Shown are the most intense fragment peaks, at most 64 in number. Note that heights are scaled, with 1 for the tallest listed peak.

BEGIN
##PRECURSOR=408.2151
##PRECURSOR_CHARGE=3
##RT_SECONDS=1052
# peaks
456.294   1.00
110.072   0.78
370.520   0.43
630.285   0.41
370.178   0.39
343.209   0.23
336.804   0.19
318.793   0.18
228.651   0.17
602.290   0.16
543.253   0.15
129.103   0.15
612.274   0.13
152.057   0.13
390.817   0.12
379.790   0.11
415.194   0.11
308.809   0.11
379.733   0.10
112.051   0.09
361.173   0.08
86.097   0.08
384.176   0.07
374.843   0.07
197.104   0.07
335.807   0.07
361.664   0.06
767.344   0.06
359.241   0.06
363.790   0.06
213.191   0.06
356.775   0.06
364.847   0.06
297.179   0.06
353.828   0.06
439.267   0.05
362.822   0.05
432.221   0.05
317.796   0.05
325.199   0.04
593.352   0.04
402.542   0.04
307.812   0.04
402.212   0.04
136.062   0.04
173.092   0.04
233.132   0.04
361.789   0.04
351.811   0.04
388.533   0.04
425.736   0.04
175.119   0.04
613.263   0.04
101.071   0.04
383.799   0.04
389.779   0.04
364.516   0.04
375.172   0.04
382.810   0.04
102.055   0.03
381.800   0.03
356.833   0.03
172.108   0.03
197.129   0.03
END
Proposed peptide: REEQSHPARL (prob. 99%)
Monoisotopic mass: 1221.6214 Da
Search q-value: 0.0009
Protein match: GATOR1 complex protein NPRL2 (NPRL2, Q8WTW4)
Protein's organism: Homo sapiens
Neutral mass: 1221.623 Da
Stretches of unproven order: R1-E3, A8-L10
Peak labels:
- L/I immonium, 86.097
- Q immonium, 101.071
- E immonium, 102.055
- H immonium, 110.072
- y4++, 228.651
- y5++, 297.179
- int(PAR), 325.199
- y3, 359.241
- b6-H2O++, 375.172
- b6++, 384.176
- precursor-H2O+++, 402.212
- precursor-NH3+++, 402.542
- b3, 415.194
- y4-NH3, 439.267
- y4, 456.294
- b4, 543.253
- y5, 593.352
- a5, 602.290
- b5-H2O, 612.274
- b5-NH3, 613.263
- b5, 630.285
- b6, 767.344

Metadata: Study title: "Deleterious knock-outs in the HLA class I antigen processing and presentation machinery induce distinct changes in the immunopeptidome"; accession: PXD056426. This one is from Homo sapiens. Experimental condition: strain: HAP1; material: cultured cells; extract: HLA class I immunopeptides (W6/32 immunoprecipitation). Protease digestion: not performed. Acquisition details: instrument Q Exactive HF, fragmentation HCD.